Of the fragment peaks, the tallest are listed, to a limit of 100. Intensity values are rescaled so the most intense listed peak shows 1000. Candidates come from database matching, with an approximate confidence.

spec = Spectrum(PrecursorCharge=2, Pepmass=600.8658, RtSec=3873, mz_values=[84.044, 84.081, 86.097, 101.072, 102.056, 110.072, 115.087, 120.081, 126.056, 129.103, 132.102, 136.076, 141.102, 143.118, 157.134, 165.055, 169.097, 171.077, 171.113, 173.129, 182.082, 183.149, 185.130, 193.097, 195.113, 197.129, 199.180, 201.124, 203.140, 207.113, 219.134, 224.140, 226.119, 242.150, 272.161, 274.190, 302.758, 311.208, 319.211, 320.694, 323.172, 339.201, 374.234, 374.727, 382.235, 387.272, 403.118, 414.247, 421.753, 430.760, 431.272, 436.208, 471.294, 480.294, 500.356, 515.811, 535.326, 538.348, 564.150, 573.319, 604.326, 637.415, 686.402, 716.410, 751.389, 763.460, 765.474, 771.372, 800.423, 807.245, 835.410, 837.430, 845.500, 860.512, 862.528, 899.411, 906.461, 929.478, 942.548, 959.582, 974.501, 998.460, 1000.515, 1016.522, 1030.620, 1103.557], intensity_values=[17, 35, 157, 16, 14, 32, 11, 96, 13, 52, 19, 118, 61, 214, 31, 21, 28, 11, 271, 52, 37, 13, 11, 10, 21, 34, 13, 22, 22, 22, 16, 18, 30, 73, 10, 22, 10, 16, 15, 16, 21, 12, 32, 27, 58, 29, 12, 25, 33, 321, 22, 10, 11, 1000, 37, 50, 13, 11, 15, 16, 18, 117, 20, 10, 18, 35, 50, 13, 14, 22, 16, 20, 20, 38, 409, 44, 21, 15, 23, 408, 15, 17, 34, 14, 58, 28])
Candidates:
1. GLAPPQHLIRV (0.99)
Mods: none
Precursor error: +2.6 ppm
Explained intensity: 67%
Bond coverage: 8 of 10
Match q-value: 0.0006
From protein: Cellular tumor antigen p53 (TP53, P04637)
Observed mass: 1199.717 Da
Annotation:
480.294  y8^2
862.528  y7
959.582  y8
171.113  b2
143.118  a2
86.097  imm L/I
637.415  y5
242.150  b3
141.102  internal-AP-28
1030.620  y9
765.474  y6
515.811  y9^2
500.356  y4
110.072  imm H
157.134  internal-LA-28
226.119  internal-PQ
387.272  y3
169.097  internal-AP
374.727  y6-17^2
942.548  y8-17
274.190  y2
323.172  internal-PPQ
195.113  internal-PP
686.402  internal-PPQHLI
845.500  y7-17
224.140  b3-18
84.044  imm Q-17
311.208  a4
573.319  internal-PPQHL
101.072  imm Q
319.211  y5^2
339.201  b4
185.130  internal-LA

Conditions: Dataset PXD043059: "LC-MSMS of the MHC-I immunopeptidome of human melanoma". Sample organism: Homo sapiens. The study maps the MHC class I immunopeptidome of human melanoma to identify tumor antigens for immunotherapy. HLA class I-bound peptides were immunopurified and sequenced by LC-MS/MS, and the peptides were identified against sample-specific databases built from RNA-sequencing. The deposited runs come from several melanoma samples (cell lines or tumor tissues), each injected once or twice, with no treatment groups. Recorded for this sample: extract: MHC class I immunoprecipitated peptides. Peptides analyzed as is, no protease digest. Acquisition was done on orbitrap.